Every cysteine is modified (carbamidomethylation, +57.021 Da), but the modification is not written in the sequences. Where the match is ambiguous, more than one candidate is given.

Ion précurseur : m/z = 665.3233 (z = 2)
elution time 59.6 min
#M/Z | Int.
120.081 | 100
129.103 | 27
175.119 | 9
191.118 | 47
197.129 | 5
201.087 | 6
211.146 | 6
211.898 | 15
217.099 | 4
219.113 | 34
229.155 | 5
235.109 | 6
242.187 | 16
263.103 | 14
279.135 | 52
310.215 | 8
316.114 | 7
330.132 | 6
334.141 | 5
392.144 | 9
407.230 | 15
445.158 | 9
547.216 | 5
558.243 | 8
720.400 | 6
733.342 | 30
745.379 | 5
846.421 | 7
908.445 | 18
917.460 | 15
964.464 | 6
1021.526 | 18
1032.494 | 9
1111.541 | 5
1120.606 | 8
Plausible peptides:
1) FAFDEAELKPY (99%)
PTMs: none
Formula: C64H88N12O19
Theoretical neutral mass: 1328.6289 Da
Error: +2.4 ppm
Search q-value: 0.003
Protein: Dcp, peptidyl-dipeptidase Dcp (dcp, Q578Z9)
Residues: 352-362
Protein's organism: Brucella abortus
Neutral mass: 1328.632 Da
Specificity: one end was not made by the enzyme
Order taken from the database: F1-A2, D4-E5, A6-L8, P10-Y11
Annotation:
279.135,y2
407.230,y3
720.400,y6
964.464,y8
1111.541,y9
219.113,b2
191.118,a2
201.087,EA internal
235.109,FD-CO internal
242.187,LK internal
263.103,FD internal
316.114,DEA internal
330.132,EAE internal
334.141,AFD internal
392.144,FDE internal
445.158,DEAE internal
120.081,F immonium

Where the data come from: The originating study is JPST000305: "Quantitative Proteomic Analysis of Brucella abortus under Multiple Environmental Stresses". The sample derives from Brucella abortus. Recorded for this sample: strain: 104-M; material: cells. Cleaved with trypsin. Measurements were performed with Q Exactive as the instrument.